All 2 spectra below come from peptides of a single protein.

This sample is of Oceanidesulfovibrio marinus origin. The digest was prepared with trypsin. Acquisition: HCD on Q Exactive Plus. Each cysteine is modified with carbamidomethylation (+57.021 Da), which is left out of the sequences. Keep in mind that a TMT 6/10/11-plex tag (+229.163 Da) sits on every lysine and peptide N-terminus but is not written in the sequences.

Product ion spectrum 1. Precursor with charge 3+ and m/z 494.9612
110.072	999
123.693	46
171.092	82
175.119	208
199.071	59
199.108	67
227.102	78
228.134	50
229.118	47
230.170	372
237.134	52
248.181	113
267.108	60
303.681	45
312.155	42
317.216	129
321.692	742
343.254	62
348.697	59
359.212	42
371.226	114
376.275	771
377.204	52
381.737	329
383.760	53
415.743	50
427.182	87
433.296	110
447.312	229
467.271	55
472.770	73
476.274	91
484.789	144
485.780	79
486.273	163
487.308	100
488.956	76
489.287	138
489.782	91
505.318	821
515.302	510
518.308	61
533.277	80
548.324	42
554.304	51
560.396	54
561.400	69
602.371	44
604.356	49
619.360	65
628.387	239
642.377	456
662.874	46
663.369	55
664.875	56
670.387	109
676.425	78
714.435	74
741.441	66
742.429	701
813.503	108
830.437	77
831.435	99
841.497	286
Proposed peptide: LGDLNVHEK
Est. probability: 99%
Fragment assignments:
- 110.072: Imm-H
- 228.134: LN internal
- 229.118: DL internal
- 230.170: cleaved tag
- 237.134: VH internal
- 267.108: HE internal
- 321.692: y3(2+)
- 343.254: b1
- 371.226: y4(2+)
- 376.275: y1
- 476.274: y6-17(2+)
- 484.789: y6(2+)
- 487.308: a3
- 488.956: precursor-18(3+)
- 489.287: precursor-17(3+)
- 489.782: b7(2+)
- 505.318: y2
- 515.302: b3
- 554.304: b8(2+)
- 628.387: b4
- 642.377: y3
- 714.435: a5
- 741.441: y4
- 742.429: b5
- 813.503: a6
- 841.497: b6

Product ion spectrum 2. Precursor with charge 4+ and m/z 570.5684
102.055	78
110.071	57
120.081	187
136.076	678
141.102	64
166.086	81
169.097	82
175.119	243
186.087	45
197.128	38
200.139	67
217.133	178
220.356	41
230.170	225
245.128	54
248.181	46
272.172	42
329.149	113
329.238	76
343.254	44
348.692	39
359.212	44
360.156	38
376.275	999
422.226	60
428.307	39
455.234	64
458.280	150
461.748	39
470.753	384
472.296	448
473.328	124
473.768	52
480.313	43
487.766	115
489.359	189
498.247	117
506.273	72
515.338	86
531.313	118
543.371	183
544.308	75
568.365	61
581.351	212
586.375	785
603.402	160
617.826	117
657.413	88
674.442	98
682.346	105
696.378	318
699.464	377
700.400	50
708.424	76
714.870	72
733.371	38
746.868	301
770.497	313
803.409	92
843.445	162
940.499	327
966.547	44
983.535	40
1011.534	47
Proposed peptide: LHIDEHLM(+15.99)EELANIK
Est. probability: 99%
Fragment assignments:
- 102.055: Imm-E
- 110.071: Imm-H
- 230.170: cleaved tag
- 343.254: b1
- 376.275: y1
- 455.234: b9(3+)
- 480.313: b2
- 487.766: b6(2+)
- 489.359: y2
- 498.247: b10(3+)
- 544.308: b7(2+)
- 586.375: y3-17
- 603.402: y3
- 617.826: b8(2+)
- 657.413: y4-17
- 674.442: y4
- 682.346: b9(2+)
- 708.424: b4
- 746.868: b10(2+)
- 770.497: y5-17
- 803.409: b11(2+)
Likely also present: VVSAIAPFDGHVLR (3+, m/z 570.67): y1 175.119, b2 428.307, b3 515.338, y5 581.351, y6 696.378, b5 699.464, y7 843.445, y8 940.499, y9 1011.534

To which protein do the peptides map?
Signal recognition particle protein (ffh, A0A6P1ZKA0).

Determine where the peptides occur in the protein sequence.
LHIDEHLMEELANIK (195-209), LGDLNVHEK (363-371).

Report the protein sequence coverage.
5% of the sequence (24 out of 506 residues).